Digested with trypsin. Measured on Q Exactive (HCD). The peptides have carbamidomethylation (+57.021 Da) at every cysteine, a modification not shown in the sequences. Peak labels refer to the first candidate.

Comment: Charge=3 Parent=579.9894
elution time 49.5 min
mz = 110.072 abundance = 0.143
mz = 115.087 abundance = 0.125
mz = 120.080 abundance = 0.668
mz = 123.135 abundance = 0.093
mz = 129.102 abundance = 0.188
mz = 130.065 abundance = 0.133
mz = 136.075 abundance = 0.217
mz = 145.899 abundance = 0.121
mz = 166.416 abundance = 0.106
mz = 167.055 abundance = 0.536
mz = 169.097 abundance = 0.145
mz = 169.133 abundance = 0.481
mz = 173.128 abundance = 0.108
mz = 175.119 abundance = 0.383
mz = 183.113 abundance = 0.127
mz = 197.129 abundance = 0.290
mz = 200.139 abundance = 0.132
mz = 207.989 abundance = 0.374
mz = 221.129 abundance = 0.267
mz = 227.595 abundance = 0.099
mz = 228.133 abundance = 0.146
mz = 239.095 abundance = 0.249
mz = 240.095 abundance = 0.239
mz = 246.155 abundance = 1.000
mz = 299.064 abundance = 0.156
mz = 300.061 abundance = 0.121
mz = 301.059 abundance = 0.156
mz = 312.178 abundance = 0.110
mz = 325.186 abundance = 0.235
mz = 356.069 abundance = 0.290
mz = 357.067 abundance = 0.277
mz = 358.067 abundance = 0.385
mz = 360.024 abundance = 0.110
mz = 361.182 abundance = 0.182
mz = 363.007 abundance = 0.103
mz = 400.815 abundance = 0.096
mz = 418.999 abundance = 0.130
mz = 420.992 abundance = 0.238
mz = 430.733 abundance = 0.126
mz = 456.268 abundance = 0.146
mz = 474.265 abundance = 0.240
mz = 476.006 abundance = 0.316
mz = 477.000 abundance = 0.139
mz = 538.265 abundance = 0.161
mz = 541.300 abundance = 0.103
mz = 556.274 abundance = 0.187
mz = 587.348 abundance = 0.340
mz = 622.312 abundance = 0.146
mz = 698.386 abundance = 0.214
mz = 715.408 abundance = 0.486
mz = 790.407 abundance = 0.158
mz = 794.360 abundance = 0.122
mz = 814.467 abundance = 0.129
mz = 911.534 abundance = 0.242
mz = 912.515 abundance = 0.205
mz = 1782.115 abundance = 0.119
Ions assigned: 175.119: y1+, 246.155: y2+, 361.182: y3+, 474.265: y4+, 587.348: y5+, 715.408: y6+, 911.534: y8+, 456.268: y8++, 228.133: b2+, 556.274: b5+, 698.386: y6-NH3+, 538.265: b5-H2O+, 200.139: a2+, 325.186: internal-PVQ
Putative IDs:
* QVEQALGTPVQILDAR, 99%
Mods: none | Molecular formula: C75H128N22O25 | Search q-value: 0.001 | Observed mass: 1736.946 Da